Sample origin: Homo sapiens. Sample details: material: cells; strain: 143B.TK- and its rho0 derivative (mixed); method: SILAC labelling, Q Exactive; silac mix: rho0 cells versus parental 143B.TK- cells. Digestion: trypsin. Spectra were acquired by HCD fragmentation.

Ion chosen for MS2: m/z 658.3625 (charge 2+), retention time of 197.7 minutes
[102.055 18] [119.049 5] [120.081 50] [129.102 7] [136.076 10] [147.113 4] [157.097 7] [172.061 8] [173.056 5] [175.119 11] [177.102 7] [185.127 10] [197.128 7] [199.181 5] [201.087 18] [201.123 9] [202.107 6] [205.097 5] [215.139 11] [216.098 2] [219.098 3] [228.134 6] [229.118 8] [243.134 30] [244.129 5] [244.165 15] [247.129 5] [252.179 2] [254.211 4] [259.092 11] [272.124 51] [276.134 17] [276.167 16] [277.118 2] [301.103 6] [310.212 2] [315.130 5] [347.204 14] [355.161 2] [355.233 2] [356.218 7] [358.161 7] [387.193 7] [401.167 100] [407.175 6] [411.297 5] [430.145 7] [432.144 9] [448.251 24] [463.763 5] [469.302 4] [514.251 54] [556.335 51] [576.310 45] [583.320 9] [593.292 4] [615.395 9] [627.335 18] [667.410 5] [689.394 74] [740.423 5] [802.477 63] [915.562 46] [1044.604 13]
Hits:
  [Carbamyl]-DLELLIQTATR: very strong
Molecular formula: C56H98N16O20 | Precursor mass error: -2.9 ppm | Intensity explained: 62% | Bonds covered: 9 of 10 | Protein match: Nucleobindin-1 (NUCB1, Q02818) | Residues: 153-163 | Residues the ladder does not order: D1-L2
Fragment matches:
[102.055 18][immonium E] [119.049 5][?] [120.081 50][?] [129.102 7][?] [136.076 10][?] [147.113 4][?] [157.097 7][?] [172.061 8][?] [173.056 5][?] [175.119 11][y_1] [177.102 7][?] [185.127 10][?] [197.128 7][?] [199.181 5][?] [201.087 18][?] [201.123 9][?] [202.107 6][?] [205.097 5][?] [215.139 11][internal LE-CO] [216.098 2][?] [219.098 3][?] [228.134 6][?] [229.118 8][?] [243.134 30][internal LE] [244.129 5][a_2] [244.165 15][?] [247.129 5][?] [252.179 2][?] [254.211 4][?] [259.092 11][?] [272.124 51][b_2] [276.134 17][?] [276.167 16][y_2] [277.118 2][?] [301.103 6][?] [310.212 2][?] [315.130 5][?] [347.204 14][y_3] [355.161 2][?] [355.233 2][internal LIQ] [356.218 7][internal LEL] [358.161 7][?] [387.193 7][?] [401.167 100][b_3] [407.175 6][?] [411.297 5][?] [430.145 7][?] [432.144 9][?] [448.251 24][y_4] [463.763 5][?] [469.302 4][internal LELL] [514.251 54][b_4] [556.335 51][?] [576.310 45][y_5] [583.320 9][?] [593.292 4][?] [615.395 9][?] [627.335 18][b_5] [667.410 5][?] [689.394 74][y_6] [740.423 5][b_6] [802.477 63][y_7] [915.562 46][y_8] [1044.604 13][y_9]